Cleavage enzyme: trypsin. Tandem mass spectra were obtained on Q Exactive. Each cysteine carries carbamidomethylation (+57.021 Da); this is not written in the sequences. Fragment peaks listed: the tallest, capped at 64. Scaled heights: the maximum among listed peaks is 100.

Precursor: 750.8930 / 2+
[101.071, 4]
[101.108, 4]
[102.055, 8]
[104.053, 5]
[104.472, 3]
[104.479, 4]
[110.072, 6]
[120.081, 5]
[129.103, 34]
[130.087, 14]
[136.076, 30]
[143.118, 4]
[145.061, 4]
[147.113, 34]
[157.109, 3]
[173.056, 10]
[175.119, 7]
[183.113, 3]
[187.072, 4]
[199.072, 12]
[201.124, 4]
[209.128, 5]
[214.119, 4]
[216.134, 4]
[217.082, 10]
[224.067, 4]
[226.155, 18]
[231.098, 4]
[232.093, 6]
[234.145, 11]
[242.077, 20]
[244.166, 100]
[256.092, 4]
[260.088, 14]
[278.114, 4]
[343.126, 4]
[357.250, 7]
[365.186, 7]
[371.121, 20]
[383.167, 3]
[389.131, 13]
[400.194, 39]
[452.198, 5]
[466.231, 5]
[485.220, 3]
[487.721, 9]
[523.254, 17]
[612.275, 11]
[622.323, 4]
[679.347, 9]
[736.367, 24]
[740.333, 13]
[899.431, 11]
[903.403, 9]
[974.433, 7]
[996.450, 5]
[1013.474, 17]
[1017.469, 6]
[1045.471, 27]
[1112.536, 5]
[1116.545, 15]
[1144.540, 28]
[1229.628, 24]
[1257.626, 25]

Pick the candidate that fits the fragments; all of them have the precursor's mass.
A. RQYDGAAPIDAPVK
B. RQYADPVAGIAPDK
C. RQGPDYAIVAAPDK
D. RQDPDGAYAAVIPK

Select D (RQDPDGAYAAVIPK). The b and y ions that match come to 1 for A, 1 for B, 1 for C and 13 for D.

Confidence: 0.99
Peak assignments: y1+ (147.113); y2+ (244.166); y3+ (357.250); b3+ (400.194); b5+ (612.275); b7+ (740.333); b8+ (903.403); b8++ (452.198); b9+ (974.433); b9++ (487.721); b10+ (1045.471); b11+ (1144.540); b12+ (1257.626); y1-H2O+ (129.103); y1-NH3+ (130.087); y2-H2O+ (226.155); b3-NH3+ (383.167); a11+ (1116.545); a12+ (1229.628); imm. Q (101.071); imm. K (101.108); imm. Y (136.076)
Apparently also in the isolation window: DGSEVNYGGVGTMSK [z=2] - b2+ (173.056); y2+ (234.145); b3+ (260.088); y3+ (365.186); b4+ (389.131); y4+ (466.231); y5+ (523.254); y6+ (622.323); y7+ (679.347); y8+ (736.367); y9+ (899.431); y10+ (1013.474); y11+ (1112.536)